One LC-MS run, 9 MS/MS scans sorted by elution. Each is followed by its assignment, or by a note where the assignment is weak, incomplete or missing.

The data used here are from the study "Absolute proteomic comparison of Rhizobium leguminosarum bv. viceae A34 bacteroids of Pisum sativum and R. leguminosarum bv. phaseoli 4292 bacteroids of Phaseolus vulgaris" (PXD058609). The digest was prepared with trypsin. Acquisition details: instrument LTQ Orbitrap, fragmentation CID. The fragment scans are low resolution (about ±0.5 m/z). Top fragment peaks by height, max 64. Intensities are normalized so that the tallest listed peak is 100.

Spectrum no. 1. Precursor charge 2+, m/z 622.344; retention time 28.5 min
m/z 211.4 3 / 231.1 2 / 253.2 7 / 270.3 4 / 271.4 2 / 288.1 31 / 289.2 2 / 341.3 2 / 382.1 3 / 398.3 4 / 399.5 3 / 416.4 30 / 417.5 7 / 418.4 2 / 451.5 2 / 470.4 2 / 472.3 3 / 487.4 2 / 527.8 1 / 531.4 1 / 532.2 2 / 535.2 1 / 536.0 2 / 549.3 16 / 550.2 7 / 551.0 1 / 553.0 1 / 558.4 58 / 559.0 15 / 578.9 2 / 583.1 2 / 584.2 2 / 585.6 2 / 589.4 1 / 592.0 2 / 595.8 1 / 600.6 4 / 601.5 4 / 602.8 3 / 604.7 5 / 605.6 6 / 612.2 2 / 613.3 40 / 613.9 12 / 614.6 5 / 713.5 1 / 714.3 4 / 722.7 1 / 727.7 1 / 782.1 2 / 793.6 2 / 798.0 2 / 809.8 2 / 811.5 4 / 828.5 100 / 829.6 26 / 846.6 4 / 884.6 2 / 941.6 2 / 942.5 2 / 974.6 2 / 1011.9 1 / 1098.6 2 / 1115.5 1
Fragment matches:
m/z 253.2: b2-NH3
m/z 270.3: b2
m/z 398.3: y3-H2O
m/z 416.4: y3
m/z 417.5: y3 13C
m/z 549.3: b9 2+
m/z 584.2: b5
m/z 613.3: prec-H2O 2+
m/z 811.5: b7-NH3
m/z 828.5: b7
m/z 829.6: b7 13C
m/z 974.6: y8
ID: LRAENEDLRK, probable

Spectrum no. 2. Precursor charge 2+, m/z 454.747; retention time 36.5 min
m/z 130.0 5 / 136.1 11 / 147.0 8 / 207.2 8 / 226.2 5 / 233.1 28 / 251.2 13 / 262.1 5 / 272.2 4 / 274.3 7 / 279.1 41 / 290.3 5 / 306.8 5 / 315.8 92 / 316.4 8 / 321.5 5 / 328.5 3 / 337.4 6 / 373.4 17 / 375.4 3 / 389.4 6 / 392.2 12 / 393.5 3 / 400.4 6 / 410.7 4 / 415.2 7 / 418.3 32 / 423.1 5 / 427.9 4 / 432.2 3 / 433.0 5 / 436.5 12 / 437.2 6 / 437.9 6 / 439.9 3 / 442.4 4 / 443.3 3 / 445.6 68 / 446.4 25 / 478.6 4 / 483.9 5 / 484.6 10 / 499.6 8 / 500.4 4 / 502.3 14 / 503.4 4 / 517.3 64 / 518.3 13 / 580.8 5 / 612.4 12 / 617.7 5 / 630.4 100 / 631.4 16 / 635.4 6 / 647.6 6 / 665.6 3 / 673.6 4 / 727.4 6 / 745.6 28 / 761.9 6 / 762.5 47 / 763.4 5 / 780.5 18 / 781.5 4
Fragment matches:
m/z 147.0: y1
m/z 251.2: a2
m/z 262.1: y2
m/z 279.1: b2
m/z 315.8: y5 2+
m/z 373.4: y6 2+
m/z 392.2: b3
m/z 418.3: y3
m/z 445.6: prec-H2O 2+
m/z 517.3: y4
m/z 518.3: y4 13C
m/z 612.4: y5-H2O
m/z 630.4: y5
m/z 631.4: y5 13C
m/z 727.4: y6-H2O
m/z 745.6: y6
m/z 762.5: b6
m/z 763.4: b6 13C
ID: YDLVRDK, probable

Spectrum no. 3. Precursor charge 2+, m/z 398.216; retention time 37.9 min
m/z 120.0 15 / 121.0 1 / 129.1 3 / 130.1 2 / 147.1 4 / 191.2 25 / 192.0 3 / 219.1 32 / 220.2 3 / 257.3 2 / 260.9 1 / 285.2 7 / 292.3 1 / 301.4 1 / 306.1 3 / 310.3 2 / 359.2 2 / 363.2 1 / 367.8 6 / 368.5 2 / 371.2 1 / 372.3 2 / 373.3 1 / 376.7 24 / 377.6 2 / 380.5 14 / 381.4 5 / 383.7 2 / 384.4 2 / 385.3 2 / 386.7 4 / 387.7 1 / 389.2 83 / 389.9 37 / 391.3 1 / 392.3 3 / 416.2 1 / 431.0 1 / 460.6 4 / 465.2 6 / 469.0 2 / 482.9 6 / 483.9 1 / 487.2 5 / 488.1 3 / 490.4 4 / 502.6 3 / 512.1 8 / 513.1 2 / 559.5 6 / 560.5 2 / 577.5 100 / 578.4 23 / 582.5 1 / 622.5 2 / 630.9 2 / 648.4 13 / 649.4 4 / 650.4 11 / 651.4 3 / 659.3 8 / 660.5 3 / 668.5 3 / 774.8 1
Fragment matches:
m/z 129.1: y1-H2O
m/z 147.1: y1
m/z 191.2: a2
m/z 219.1: b2
m/z 306.1: b3
m/z 490.4: y4
m/z 577.5: y5
m/z 578.4: y5 13C
m/z 648.4: y6
m/z 649.4: b6
ID: FASTLEK, favoured

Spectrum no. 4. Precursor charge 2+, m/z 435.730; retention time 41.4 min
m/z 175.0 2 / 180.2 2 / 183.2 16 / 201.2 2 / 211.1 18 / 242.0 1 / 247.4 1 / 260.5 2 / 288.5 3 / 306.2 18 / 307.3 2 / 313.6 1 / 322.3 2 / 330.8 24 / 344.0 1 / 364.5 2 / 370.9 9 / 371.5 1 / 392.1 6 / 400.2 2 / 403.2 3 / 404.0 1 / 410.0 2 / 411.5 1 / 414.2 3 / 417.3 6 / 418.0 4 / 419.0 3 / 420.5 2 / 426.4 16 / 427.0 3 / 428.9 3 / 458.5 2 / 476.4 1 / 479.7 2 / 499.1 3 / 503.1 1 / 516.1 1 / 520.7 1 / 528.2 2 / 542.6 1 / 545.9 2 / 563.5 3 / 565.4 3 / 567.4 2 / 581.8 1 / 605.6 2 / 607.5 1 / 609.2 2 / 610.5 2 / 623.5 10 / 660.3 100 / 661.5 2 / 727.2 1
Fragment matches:
m/z 175.0: y1
m/z 183.2: a2
m/z 211.1: b2
m/z 306.2: y2
m/z 330.8: y5 2+
m/z 417.3: y3-H2O
m/z 565.4: b5
m/z 660.3: y5
ID: PLPQEMR, outside chance

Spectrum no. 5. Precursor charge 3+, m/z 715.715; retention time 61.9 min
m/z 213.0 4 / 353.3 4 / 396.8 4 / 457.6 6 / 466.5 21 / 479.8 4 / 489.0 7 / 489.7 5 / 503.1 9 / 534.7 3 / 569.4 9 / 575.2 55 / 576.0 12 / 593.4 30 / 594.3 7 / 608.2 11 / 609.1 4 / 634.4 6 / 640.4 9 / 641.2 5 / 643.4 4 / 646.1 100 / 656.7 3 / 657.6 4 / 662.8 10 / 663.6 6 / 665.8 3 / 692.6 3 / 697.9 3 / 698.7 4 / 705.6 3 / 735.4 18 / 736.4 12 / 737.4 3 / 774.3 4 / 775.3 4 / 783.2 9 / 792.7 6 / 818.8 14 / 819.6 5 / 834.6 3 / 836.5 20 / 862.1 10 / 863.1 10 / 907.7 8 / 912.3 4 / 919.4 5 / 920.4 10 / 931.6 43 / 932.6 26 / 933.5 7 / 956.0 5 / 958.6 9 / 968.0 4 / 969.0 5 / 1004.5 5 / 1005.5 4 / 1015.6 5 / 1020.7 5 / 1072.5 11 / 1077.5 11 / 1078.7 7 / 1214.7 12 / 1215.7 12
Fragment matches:
m/z 466.5: y8 2+
m/z 575.2: y15 3+
m/z 608.2: b11 2+
m/z 634.4: y5
m/z 646.1: y17 3+
m/z 662.8: y11 2+
m/z 735.4: y6
m/z 783.2: y13 2+
m/z 818.8: y14 2+
m/z 834.6: y7
m/z 862.1: y15 2+
m/z 920.4: b17 2+
m/z 931.6: y8
m/z 932.6: y8 13C
m/z 1077.5: b10
m/z 1078.7: b10 13C
m/z 1214.7: b11
ID: [Gln->pyro-Glu]-QVPDSAQIRVHPVTNTIMR, secure

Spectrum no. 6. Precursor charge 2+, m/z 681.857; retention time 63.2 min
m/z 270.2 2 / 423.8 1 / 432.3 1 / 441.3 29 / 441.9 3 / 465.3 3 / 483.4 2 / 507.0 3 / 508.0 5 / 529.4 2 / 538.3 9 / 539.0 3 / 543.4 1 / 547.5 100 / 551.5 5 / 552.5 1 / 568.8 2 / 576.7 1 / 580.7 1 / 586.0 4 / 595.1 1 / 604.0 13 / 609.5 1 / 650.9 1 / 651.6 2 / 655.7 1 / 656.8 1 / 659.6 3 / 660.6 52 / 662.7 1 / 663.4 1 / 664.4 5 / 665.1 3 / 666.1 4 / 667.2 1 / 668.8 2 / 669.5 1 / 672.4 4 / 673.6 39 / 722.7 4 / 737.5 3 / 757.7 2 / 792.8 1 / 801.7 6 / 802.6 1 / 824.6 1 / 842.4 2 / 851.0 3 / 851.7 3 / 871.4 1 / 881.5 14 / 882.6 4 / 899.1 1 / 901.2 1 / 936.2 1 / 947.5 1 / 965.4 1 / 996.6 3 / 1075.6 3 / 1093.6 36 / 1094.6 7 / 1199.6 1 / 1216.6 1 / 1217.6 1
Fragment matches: -
ID: none found

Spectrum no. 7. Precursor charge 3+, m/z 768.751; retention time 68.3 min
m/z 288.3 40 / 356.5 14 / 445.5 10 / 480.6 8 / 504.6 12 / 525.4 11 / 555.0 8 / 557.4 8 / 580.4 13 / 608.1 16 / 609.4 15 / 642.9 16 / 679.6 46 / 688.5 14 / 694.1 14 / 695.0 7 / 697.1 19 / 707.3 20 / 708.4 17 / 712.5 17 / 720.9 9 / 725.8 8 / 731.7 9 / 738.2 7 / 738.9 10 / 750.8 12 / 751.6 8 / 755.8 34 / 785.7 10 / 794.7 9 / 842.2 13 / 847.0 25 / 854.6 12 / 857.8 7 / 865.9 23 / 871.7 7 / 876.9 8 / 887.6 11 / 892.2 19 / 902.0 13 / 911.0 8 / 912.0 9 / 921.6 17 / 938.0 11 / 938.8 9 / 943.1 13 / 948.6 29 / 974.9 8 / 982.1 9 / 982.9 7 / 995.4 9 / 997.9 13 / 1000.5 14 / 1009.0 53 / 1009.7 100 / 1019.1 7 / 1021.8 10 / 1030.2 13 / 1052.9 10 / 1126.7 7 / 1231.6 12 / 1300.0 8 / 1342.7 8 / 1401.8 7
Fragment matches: -
ID: no peptide assigned

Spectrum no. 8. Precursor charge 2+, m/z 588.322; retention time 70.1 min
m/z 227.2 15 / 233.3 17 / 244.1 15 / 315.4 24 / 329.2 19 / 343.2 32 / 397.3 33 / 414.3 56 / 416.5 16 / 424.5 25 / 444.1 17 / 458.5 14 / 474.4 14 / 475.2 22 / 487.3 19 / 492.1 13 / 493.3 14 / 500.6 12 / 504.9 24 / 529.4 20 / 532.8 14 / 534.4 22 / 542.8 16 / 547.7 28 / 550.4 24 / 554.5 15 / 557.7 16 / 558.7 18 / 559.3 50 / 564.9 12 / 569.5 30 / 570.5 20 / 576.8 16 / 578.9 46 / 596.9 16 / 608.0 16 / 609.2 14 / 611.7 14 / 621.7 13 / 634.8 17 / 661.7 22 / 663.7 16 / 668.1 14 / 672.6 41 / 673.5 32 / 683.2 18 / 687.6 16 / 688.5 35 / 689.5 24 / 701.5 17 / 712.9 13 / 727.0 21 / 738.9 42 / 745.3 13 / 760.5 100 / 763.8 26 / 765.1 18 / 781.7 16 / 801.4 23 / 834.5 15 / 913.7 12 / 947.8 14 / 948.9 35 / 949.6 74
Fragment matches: -
ID: no confident match

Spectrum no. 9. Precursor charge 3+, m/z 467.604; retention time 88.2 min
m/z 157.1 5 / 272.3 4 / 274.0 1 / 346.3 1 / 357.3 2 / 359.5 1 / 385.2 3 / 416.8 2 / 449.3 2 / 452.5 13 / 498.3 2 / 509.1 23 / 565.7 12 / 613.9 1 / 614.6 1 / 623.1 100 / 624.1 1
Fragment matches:
m/z 157.1: y1-H2O
m/z 385.2: y3
m/z 452.5: b9 2+
m/z 498.3: y4
m/z 509.1: b10 2+
m/z 623.1: y12 2+
ID: RLGFAAAESLPLR, uncertain